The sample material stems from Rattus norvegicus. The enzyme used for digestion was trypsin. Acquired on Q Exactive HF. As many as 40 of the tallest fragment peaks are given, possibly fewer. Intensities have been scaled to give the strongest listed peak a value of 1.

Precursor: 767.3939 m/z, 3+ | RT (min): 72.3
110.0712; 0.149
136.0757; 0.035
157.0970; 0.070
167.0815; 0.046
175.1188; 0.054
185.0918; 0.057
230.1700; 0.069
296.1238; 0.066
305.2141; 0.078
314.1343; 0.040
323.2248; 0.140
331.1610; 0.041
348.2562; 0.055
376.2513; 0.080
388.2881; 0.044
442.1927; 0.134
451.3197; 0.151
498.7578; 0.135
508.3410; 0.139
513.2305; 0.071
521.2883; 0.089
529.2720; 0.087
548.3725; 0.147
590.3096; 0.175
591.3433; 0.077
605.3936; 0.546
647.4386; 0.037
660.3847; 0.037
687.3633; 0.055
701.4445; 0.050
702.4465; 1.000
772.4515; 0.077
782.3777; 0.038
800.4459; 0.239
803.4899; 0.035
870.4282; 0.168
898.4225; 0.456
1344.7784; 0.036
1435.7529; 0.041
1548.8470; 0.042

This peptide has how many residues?
16 amino acid residues.

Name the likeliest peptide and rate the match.
[TMTpro]-TDS[Phospho]PLPSEQASTPPGK[TMTpro] 99%

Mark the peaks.
451.3197 y1 | 508.3410 y2 | 605.3936 y3 | 702.4465 y4 | 803.4899 y5 | 521.2883 b2 | 898.4225 b5 | 590.3096 b3-98 | 687.3633 b4-98 | 800.4459 b5-98 | 870.4282 a5 | 157.0970 internal PS-28 | 167.0815 internal PS-18 | 185.0918 internal PS | 296.1238 internal PSE-18 | 314.1343 internal PSE | 442.1927 internal PSEQ | 513.2305 internal PSEQA | 305.2141 cleaved tag